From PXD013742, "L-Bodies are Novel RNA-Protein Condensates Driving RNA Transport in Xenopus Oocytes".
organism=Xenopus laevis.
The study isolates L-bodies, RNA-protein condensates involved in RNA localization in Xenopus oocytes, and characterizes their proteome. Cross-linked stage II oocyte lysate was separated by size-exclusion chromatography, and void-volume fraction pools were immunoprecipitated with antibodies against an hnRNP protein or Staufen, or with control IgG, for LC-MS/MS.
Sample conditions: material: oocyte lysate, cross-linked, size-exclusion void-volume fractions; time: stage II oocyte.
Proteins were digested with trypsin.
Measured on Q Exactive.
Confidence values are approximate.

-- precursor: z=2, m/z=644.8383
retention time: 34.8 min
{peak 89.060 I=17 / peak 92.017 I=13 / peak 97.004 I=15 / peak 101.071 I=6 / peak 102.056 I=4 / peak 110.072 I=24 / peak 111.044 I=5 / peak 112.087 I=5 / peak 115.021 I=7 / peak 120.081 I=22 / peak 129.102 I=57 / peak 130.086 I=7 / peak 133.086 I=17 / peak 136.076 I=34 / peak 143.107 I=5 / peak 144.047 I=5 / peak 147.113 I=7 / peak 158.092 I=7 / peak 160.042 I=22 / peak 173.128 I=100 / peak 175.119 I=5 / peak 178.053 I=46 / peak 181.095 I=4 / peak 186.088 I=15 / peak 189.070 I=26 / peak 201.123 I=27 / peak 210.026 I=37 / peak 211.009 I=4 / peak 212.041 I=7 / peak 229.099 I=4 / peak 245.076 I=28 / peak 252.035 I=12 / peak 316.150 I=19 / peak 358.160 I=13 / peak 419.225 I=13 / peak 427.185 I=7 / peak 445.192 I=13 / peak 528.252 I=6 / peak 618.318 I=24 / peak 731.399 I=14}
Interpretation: SIDEIIAQGNTK, 0.99
Modifications: none | Calculated mass: 1287.6670 Da | Cleavages seen: 7 of 11 | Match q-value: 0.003 | From protein: Large ribosomal subunit protein P2 (rplp2.L, Q0IHG1) | Location: 50-61 | Measured neutral mass: 1287.662 Da | Order not shown by the fragments: S1-I2, A7-Q8, G9-T11
Fragment matches: {"imm Q": 101.071, "imm E": 102.056, "y1-H2O": 129.102, "y1-NH3": 130.086, "y1": 147.113, "a2": 173.128, "b2": 201.123, "b3": 316.150, "int(IDE)": 358.160, "y4": 419.225, "b4-H2O": 427.185, "b4": 445.192, "y6": 618.318, "y7": 731.399}